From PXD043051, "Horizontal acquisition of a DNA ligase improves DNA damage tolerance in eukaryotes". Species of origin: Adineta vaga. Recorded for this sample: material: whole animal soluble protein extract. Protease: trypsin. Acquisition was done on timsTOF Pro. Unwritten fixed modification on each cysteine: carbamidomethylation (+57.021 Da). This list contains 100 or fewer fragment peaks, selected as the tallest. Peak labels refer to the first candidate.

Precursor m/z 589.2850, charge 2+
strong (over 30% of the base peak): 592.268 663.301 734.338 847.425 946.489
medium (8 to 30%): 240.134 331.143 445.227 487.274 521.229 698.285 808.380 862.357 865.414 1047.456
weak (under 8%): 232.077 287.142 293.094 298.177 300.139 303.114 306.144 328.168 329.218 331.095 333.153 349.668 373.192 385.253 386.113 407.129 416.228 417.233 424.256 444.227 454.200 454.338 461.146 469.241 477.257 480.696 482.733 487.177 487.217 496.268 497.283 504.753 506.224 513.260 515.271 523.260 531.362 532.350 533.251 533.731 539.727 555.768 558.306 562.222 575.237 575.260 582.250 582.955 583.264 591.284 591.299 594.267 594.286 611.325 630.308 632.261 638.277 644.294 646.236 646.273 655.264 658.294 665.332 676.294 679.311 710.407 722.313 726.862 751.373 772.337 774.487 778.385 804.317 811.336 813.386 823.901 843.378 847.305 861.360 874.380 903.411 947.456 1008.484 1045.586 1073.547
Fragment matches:
521.23,y3 +WCR
592.27,y4 +A
663.30,y5 +A
734.34,y6 +A
847.43,y7 +L
946.49,y8 +V
232.08,b2 +AC
331.14,b3 +V
444.23,b4 +L
515.27,b5 +A
575.24,y4-17
646.27,y5-17
373.19,internal CVL
Leading candidate: ACVLAAAWCR 99%
PTMs: only the fixed ones | Monoisotopic mass: 1176.5532 Da | Backbone bonds with an ion: 6 of 9 | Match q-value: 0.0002 | Observed mass: 1176.555 Da